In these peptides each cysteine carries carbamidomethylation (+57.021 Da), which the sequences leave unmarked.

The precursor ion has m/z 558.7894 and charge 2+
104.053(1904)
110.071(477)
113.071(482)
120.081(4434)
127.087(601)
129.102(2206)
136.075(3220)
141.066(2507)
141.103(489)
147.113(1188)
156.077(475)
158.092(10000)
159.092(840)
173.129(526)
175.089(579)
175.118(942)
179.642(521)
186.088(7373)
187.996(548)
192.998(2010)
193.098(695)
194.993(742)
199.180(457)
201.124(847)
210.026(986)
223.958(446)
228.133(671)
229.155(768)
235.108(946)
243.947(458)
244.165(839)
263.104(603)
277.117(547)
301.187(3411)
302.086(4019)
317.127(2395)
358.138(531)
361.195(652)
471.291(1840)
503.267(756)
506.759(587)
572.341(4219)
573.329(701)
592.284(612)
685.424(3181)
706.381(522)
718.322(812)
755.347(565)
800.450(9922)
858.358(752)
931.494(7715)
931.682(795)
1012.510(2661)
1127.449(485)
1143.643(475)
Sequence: NAMDITGLGPK
How sure: high, 99%
PTMs: none; Chemical formula: C47H81N13O16S; Precursor error: -0.2 ppm; Intensity explained: 58%; From protein: DNA ligase (ligA, A0A3S6QMN4); Protein positions: 445-455; Residues the ladder does not order: N1-A2, G7-L8
Labelled peaks: 104.05 imm. M; 129.10 y1-H2O; 147.11 y1; 158.09 a2; 186.09 b2; 228.13 internal GLG; 244.17 y2; 301.19 y3; 317.13 b3; 471.29 y5; 572.34 y6; 685.42 y7; 800.45 y8; 931.49 y9

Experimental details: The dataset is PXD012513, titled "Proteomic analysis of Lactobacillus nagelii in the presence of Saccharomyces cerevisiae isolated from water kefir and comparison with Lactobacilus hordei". The digestion used trypsin. Run on Q Exactive HF, fragmented with HCD.